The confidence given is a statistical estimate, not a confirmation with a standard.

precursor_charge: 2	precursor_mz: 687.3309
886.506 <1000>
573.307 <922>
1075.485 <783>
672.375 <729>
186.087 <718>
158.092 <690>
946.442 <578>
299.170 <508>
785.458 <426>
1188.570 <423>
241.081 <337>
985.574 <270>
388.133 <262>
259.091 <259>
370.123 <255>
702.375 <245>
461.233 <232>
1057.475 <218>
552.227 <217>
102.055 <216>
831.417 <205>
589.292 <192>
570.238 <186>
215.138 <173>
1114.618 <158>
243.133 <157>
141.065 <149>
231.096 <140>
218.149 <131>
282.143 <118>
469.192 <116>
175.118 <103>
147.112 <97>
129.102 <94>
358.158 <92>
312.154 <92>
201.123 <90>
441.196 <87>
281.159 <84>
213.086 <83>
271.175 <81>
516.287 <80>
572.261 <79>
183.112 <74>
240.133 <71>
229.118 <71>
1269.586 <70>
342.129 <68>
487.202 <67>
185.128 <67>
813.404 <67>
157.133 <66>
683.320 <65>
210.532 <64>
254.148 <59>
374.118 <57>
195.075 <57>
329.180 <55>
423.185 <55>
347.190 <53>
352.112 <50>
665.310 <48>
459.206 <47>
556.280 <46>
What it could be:
- NALEDELQNEAK (confidence 99%)
Elemental formula: C56H92N16O24; Mass error: +0.2 ppm; Matched intensity: 50%; Bonds covered: 10 of 11; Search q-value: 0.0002; Protein match: Major antigen-like (LOC116302485, A0A6P8ILG1); Neutral mass: 1372.647 Da
Identified fragments: imm E = 102.055; y1-H2O = 129.102; y1 = 147.112; int AL-CO = 157.133; a2 = 158.092; int AL = 185.128; b2 = 186.087; y2-NH3 = 201.123; int LE-CO = 215.138; y2 = 218.149; int LE = 243.133; a3 = 271.175; b3-H2O = 281.159; b3-NH3 = 282.143; b3 = 299.170; y3-H2O = 329.180; y3 = 347.190; int LED = 358.158; int EDE = 374.118; y4 = 461.233; int LEDE = 487.202; y5-NH3 = 572.261; y5 = 589.292; y6 = 702.375; y7-H2O = 813.404; y7 = 831.417; y8 = 946.442; y9-H2O = 1057.475; y9 = 1075.485; y10 = 1188.570

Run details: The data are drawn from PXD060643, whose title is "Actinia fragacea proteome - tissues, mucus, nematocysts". The sample was taken from Actinia fragacea. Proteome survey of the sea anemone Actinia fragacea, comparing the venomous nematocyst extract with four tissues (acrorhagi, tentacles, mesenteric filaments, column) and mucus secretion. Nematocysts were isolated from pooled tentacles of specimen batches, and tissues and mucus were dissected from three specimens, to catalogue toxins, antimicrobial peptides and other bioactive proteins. Sample details: extract: SDT buffer protein extract, trypsin digest. Enzyme used for proteolysis: trypsin. Acquired on Q Exactive HF.